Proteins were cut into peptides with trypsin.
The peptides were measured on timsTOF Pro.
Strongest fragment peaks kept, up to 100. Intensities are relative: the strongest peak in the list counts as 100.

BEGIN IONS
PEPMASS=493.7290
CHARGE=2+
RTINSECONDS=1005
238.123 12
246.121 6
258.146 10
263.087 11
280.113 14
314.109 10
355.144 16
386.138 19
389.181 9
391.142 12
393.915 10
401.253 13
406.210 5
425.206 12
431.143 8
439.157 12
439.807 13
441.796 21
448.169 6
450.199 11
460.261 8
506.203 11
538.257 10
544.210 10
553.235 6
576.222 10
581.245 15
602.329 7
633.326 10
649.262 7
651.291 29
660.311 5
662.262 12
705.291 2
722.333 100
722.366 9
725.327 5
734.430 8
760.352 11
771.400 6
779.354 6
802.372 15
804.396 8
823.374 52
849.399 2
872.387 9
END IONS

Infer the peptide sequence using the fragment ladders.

At charge 2+, a precursor m/z of 493.7290 gives a neutral mass of 985.443 Da.

From a start of water plus a proton (19.018), the y ions read from the C-terminal end:
y? 406.210: +387.192 = a stretch that the mass alone does not identify
y? 651.291: +245.081 = possibly M + N (order not shown)
y? 722.333: +71.042 = A
y? 823.374: +101.041 = T
MH+ exceeds the last y ion by 163.08, corresponding to Y

Beginning at a proton (1.007), read the b ions from the N-terminus:
b? 450.199: +449.192 = a stretch that the mass alone does not identify
b? 581.245: +131.046 = M
The whole peptide (MH+ - H2O) lies 387.20 above the last b ion, matching a stretch that the mass alone does not identify

Across the two ladders, b 450.199 to the complement of y 651.291: 114.03 = N

The steps fix YTANM<gap 387.192>, where a mass stands for residues that they leave open.

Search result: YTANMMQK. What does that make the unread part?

387.192 Da is MQK, whose residues add up to 387.194.
Peptide mass: 985.436 Da (calculated).

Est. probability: 90%
Ion assignments:
  722.333 y6
  823.374 y7
  651.291 y5
  581.245 b5
  450.199 b4
  258.146 y2-NH3
  389.181 y3-NH3
  448.169 internal ANMM
  406.210 y3